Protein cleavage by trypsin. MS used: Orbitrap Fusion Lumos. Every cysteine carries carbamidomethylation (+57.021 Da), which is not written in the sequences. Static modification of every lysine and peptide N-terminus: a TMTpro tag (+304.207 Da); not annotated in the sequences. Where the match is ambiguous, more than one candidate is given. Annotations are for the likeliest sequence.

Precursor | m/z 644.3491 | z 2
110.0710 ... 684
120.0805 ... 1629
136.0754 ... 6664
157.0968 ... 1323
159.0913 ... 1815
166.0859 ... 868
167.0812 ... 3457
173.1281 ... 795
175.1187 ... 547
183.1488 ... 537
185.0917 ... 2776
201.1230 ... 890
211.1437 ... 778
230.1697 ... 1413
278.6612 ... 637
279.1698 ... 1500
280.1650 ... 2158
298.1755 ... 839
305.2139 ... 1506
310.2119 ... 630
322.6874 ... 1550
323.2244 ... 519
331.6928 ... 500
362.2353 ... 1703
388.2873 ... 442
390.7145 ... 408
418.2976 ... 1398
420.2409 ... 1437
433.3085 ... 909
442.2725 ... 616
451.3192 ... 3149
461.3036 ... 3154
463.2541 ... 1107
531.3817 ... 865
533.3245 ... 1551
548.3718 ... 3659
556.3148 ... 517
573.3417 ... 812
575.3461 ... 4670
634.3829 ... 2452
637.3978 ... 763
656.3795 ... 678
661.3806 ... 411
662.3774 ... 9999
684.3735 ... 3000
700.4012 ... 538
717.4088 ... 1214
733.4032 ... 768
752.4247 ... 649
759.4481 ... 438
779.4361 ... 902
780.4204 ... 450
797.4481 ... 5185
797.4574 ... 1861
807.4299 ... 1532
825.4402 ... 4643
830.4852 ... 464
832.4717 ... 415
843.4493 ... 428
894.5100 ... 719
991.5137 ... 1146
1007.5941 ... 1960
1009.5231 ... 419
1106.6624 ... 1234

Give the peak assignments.
y1 +F = 166.0859, y2 +L = 279.1698, y4 +PS = 463.2541, b1 +G = 362.2353, b2 +V = 461.3036, b3 +N = 575.3461, b4 +S = 662.3774, b5 +Y = 825.4402, b7 +PS = 1009.5231, b5-18 = 807.4299, b7-18 = 991.5137, a2 = 433.3085, a4 = 634.3829, a5 = 797.4481, internal PSL-18 = 280.1650, internal PSL = 298.1755, immonium F = 120.0805, immonium Y = 136.0754, cleaved tag = 305.2139

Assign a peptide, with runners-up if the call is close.
GVNSYPSLF
Assignment confidence: 99%

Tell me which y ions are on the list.
y1, y2 and y4.

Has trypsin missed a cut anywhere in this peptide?
None were missed.

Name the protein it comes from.
DnaJ homolog subfamily C member 10 (Dnajc10, Q9DC23), residues 197 to 205.

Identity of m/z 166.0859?
Ion: y1. m/z: 166.0859. Corresponds to the last residue (F), charge 1+.